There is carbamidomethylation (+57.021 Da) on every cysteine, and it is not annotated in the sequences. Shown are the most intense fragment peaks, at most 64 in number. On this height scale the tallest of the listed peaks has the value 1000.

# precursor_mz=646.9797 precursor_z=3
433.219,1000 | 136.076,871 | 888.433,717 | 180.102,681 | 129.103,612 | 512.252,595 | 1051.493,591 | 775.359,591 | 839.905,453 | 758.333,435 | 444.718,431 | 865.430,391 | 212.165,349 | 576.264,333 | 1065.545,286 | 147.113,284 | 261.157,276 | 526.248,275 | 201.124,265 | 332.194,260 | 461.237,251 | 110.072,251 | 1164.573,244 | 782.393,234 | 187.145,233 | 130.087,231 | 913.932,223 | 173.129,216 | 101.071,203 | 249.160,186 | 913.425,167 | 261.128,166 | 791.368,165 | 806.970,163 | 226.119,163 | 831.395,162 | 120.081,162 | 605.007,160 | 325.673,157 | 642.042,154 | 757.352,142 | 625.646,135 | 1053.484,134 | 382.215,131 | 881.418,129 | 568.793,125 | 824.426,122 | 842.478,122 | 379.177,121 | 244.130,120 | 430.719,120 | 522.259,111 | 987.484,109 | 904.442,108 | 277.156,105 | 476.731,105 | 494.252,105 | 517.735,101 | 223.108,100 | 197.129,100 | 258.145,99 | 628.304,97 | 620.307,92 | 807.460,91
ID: LM[+15.9949]DLRNEYLQADEANK
P(correct): 99%
Mods: oxidation on M2 | Error: +1.0 ppm | Bonds covered: 11 of 15 | Observed mass: 1937.917 Da | Order not fixed by the main ion series: L4-E7, Q10-A11
Annotated peaks:
433.219,1000 [?] | 136.076,871 [imm(Y)] | 888.433,717 [b7] | 180.102,681 [?] | 129.103,612 [y1-H2O] | 512.252,595 [?] | 1051.493,591 [b8] | 775.359,591 [y7] | 839.905,453 [?] | 758.333,435 [y7-NH3] | 444.718,431 [b7++] | 865.430,391 [?] | 212.165,349 [?] | 576.264,333 [y5] | 1065.545,286 [?] | 147.113,284 [y1] | 261.157,276 [y2] | 526.248,275 [b8++] | 201.124,265 [?] | 332.194,260 [y3] | 461.237,251 [y4] | 110.072,251 [?] | 1164.573,244 [b9] | 782.393,234 [y13++] | 187.145,233 [?] | 130.087,231 [y1-NH3] | 913.932,223 [y15++ isotope] | 173.129,216 [?] | 101.071,203 [imm(Q)] | 249.160,186 [int YL-CO] | 913.425,167 [y15++] | 261.128,166 [b2] | 791.368,165 [?] | 806.970,163 [?] | 226.119,163 [?] | 831.395,162 [y14-NH3++] | 120.081,162 [?] | 605.007,160 [?] | 325.673,157 [?] | 642.042,154 [?] | 757.352,142 [y7-H2O] | 625.646,135 [precursor-CH4SO+++] | 1053.484,134 [?] | 382.215,131 [?] | 881.418,129 [?] | 568.793,125 [?] | 824.426,122 [b7-CH4SO] | 842.478,122 [?] | 379.177,121 [y7-H2O++] | 244.130,120 [y2-NH3] | 430.719,120 [?] | 522.259,111 [?] | 987.484,109 [?] | 904.442,108 [?] | 277.156,105 [int YL] | 476.731,105 [?] | 494.252,105 [?] | 517.735,101 [b8-NH3++] | 223.108,100 [?] | 197.129,100 [b2-CH4SO] | 258.145,99 [?] | 628.304,97 [?] | 620.307,92 [?] | 807.460,91 [?]

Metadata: Derived from Homo sapiens. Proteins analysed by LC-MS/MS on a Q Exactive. The sample: method: Q Exactive, LC-MS/MS. The proteins had been digested by trypsin. Fragmentation type: HCD.